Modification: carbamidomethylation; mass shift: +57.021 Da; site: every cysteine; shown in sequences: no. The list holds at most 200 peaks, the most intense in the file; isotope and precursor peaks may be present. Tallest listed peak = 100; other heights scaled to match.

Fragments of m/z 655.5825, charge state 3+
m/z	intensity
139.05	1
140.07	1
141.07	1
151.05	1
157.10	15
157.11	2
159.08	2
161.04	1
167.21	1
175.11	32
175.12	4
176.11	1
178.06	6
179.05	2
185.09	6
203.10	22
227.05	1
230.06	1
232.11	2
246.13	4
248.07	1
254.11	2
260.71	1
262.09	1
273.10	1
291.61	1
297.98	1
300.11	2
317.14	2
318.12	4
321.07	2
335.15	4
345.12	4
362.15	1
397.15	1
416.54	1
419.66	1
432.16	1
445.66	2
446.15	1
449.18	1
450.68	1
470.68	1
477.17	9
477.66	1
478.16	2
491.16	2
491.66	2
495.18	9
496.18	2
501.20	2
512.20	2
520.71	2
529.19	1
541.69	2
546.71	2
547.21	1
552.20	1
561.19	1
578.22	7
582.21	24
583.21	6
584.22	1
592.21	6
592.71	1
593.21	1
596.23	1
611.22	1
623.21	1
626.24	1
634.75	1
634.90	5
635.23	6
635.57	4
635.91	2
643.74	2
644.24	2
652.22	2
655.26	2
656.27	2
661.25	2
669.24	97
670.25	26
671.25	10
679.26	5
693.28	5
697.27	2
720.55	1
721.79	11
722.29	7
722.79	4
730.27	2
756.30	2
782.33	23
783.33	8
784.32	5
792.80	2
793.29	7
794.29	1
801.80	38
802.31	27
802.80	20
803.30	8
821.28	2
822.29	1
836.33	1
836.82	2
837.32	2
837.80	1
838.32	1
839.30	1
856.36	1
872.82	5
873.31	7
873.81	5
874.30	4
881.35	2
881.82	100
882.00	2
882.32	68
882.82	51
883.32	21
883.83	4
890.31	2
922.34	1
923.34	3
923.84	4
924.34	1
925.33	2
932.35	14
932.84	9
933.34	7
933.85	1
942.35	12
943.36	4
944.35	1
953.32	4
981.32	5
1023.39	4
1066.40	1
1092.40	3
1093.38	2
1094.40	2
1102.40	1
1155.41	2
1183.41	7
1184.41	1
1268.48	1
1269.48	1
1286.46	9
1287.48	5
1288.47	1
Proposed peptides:
1. TTCCRPSCCISSCCR (99%)
Modifications: only the fixed ones
Precursor error: +0.4 ppm
Matched intensity: 80%
Backbone bonds with an ion: 13 of 14
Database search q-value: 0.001
Protein match: Keratin-associated protein 4-3 (KRTAP4-3, Q9BYR4)
Protein's organism: Homo sapiens
Measured neutral mass: 1963.726 Da
Order not fixed by the main ion series: P6-S7
Ions assigned:
  157.11 y1-H2O
  175.11 a2
  175.12 y1
  176.11 a2 M+1
  185.09 b2-H2O
  203.10 b2
  230.06 internal SC-H2O
  248.07 internal SC
  262.09 internal TC
  291.61 y4++
  317.14 y2-H2O
  318.12 y2-NH3
  321.07 internal CC
  335.15 y2
  345.12 b3-H2O
  478.16 y3-NH3
  495.18 y3
  496.18 y3 M+1
  512.20 b8++
  582.21 y4
  583.21 y4 M+1
  584.22 y4 M+2
  592.21 b9++
  592.71 b9++ M+1
  593.21 b9++ M+2
  635.23 y10-NH3++
  643.74 y10++
  644.24 y10++ M+1
  652.22 y5-NH3
  661.25 b5-H2O
  669.24 y5
  670.25 y5 M+1
  671.25 y5 M+2
  679.26 b5
  721.79 y11++
  722.29 y11++ M+1
  722.79 y11++ M+2
  782.33 y6
  783.33 y6 M+1
  792.80 y12-H2O++
  793.29 y12-NH3++
  801.80 y12++
  802.31 y12++ M+1
  802.80 y12++ M+2
  803.30 y12++ M+3
  872.82 y13-H2O++
  873.31 y13-NH3++
  873.81 y13-NH3++ M+1
  881.82 y13++
  882.32 y13++ M+1
  882.82 y13++ M+2
  883.32 y13++ M+3
  923.34 y14-H2O++
  923.84 y14-H2O++ M+1
  924.34 y14-H2O++ M+2
  925.33 y7-NH3
  932.35 y14++
  942.35 y7
  943.36 y7 M+1
  1023.39 b8
  1102.40 y8
  1155.41 a9
  1183.41 b9
  1184.41 b9 M+1
  1268.48 y10-H2O
  1269.48 y10-H2O M+1
  1286.46 y10
  1287.48 y10 M+1

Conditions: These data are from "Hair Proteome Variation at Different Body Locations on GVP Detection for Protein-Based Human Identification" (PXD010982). The sample was sourced from Homo sapiens. Experimental condition: material: hair. Enzymatic digestion was performed using trypsin. Tandem mass spectra were obtained on Q Exactive by means of HCD fragmentation.